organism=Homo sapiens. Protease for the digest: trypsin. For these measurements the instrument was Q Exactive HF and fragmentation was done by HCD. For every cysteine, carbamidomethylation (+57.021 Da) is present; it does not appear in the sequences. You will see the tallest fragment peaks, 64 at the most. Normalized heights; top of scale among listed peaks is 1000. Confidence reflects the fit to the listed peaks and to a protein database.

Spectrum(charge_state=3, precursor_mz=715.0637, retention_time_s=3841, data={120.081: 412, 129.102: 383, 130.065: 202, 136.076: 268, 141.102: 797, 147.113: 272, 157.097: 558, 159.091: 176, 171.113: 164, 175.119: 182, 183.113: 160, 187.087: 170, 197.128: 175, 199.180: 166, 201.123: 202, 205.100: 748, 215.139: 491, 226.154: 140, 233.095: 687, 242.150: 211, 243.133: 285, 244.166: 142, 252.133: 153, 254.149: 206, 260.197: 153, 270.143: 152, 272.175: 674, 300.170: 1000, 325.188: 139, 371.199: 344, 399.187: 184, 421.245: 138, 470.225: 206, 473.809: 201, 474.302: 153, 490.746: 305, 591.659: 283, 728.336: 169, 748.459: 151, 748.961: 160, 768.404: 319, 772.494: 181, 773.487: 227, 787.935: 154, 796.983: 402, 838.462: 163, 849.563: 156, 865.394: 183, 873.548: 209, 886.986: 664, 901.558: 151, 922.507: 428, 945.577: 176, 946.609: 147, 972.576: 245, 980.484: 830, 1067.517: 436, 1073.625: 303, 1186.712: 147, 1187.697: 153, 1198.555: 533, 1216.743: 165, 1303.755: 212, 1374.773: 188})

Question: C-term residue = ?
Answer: Lysine [K].

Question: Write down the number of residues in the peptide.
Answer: A total of 20 residues.

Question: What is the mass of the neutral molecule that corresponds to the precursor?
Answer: The neutral mass is 2142.169 Da, from (m/z − 1.00728) × 3.

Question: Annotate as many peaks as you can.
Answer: 147.113 y1, 260.197 y2, 772.494 y7, 873.548 y8, 1303.755 y12, 1374.773 y13, 787.935 y15 2+, 838.462 y16 2+, 886.986 y17 2+, 591.659 y17 3+, 922.507 y18 2+, 300.170 b2, 129.102 y1-H2O, 272.175 a2, 252.133 internal APT-H2O, 270.143 internal APT, 399.187 internal PTAE, 470.225 internal PTAEA, 159.091 imm(W)

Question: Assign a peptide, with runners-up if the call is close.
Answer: IWAPTAEASTELTGLKDVIK (0.99)